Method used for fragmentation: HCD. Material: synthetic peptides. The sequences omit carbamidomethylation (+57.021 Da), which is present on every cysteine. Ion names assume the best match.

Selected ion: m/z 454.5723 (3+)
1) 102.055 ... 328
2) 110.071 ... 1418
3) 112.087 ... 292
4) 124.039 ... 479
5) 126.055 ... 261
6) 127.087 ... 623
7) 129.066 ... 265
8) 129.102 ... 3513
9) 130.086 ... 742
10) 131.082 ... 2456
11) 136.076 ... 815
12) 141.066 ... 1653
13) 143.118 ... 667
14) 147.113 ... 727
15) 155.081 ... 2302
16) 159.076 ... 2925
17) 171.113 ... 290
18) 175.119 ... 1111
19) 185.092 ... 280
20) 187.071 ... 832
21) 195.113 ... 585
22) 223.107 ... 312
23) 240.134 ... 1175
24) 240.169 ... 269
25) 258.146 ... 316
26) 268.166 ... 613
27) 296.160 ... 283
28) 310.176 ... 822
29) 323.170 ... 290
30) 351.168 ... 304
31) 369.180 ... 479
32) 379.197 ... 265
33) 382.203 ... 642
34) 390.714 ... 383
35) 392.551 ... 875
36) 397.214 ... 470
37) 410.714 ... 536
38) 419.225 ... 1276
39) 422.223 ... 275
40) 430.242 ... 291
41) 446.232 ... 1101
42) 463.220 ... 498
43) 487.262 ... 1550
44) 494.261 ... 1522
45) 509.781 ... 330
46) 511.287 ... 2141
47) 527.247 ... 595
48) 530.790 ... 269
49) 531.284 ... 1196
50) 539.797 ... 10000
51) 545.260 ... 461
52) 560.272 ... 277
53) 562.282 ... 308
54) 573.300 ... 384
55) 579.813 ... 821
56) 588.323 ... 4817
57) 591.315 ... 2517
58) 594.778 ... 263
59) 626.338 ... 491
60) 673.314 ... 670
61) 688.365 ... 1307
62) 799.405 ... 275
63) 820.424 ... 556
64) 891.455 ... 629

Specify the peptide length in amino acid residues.
The peptide is 14 residues long.

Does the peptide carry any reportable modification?
Modifications to report: none.

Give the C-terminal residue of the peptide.
It is arginine (R).

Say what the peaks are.
175.119 -> y1, 430.242 -> y4, 487.262 -> y5, 390.714 -> y7 2+, 419.225 -> y8 2+, 511.287 -> y10 2+, 539.797 -> y11 2+, 588.323 -> y12 2+, 392.551 -> y12 3+, 187.071 -> b2, 626.338 -> y6-NH3, 382.203 -> y7-NH3 2+, 820.424 -> y8-NH3, 410.714 -> y8-NH3 2+, 891.455 -> y9-NH3, 446.232 -> y9-NH3 2+, 530.790 -> y11-H2O 2+, 531.284 -> y11-NH3 2+, 579.813 -> y12-NH3 2+, 351.168 -> b8-H2O 2+, 159.076 -> a2, 127.087 -> internal PG-CO, 129.066 -> internal AG, 143.118 -> internal GI-CO, 155.081 -> internal PG, 171.113 -> internal GI, 268.166 -> internal PGI, 422.223 -> internal AGHR, 102.055 -> imm E, 110.071 -> imm H, 112.087 -> imm R-NH3

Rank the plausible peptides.
GEPGIAGHRGPTGR
Assignment confidence: high, 99%
Also possible: none